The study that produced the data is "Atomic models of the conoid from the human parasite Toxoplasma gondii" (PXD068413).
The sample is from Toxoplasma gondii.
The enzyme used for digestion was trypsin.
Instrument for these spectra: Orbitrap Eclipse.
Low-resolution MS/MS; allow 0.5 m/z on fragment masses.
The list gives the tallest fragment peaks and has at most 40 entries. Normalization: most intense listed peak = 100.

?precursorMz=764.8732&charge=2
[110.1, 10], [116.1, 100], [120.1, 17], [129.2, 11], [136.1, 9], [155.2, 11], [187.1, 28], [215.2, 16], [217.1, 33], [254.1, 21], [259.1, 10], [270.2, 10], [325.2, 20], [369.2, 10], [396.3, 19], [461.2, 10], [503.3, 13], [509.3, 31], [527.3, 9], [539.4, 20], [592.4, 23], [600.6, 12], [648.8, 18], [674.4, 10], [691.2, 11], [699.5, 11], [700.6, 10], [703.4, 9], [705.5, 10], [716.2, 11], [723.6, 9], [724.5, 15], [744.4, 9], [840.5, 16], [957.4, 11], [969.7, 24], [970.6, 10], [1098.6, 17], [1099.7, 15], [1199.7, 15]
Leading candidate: TLPGVAALSDEEETP
Conf.: probable, 90%
Mods: none
Elemental formula: C65H105N15O27
Explained intensity: 39%
Cleavages seen: 6 of 14
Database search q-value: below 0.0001
Protein: Phosphoglycerate kinase (PGKII, S8FB50)
Protein positions: 579-593
Taxon: Toxoplasma gondii
Fragment assignments:
y1	116.1
a2	187.1
b2	215.2
y2	217.1
b4	369.2
b6	539.4
b7-H2O	592.4
b8-H2O	705.5
b8	723.6
y12-H2O	1199.7